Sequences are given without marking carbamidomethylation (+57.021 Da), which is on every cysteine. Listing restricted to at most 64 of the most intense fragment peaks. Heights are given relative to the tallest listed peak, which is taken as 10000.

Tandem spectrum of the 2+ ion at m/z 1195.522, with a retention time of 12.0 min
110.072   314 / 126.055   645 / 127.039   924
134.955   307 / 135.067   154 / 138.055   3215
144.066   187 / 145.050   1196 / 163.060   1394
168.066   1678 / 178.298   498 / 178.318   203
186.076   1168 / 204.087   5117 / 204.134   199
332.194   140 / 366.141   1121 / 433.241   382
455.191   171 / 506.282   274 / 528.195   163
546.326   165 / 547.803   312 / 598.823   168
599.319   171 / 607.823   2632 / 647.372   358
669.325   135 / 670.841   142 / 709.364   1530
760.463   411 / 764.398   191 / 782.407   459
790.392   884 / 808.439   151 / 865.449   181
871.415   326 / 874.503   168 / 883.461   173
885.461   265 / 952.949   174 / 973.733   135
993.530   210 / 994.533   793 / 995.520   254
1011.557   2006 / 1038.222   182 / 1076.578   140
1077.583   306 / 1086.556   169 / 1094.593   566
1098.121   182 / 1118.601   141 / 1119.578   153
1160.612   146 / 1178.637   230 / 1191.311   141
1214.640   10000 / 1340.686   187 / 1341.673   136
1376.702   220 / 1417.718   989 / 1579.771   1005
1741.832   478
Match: HN[+1378.4757]LTITQGK, highly likely, 90%
Formula: C95H160N16O54
Intensity explained: 75%
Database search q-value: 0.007
Protein: Insulin receptor (INSR, P06213)
Protein positions: 444-452
Protein's organism: Homo sapiens
Matched peaks:
  110.072 imm. H
  138.055 ox HexNAc fragment
  144.066 ox HexNAc fragment
  168.066 ox HexNAc-2H2O
  186.076 ox HexNAc-H2O
  204.087 ox HexNAc
  204.134 y2
  332.194 y3
  366.141 ox HexHexNAc
  433.241 y4
  506.282 Y0++
  528.195 ox Hex2HexNAc
  546.326 y5
  607.823 Y1++
  647.372 y6
  709.364 Y2++
  760.463 y7
  790.392 Y3++
  808.439 b7
  865.449 b8
  871.415 Y4++
  874.503 y8
  1011.557 Y0
  1214.640 Y1
  1417.718 Y2
  1579.771 Y3
  1741.832 Y4

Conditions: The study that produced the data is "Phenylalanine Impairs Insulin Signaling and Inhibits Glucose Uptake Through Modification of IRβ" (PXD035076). Species sampled: Homo sapiens. enzyme=trypsin. Instrument used: Orbitrap Fusion Lumos. Fragmentation used: HCD.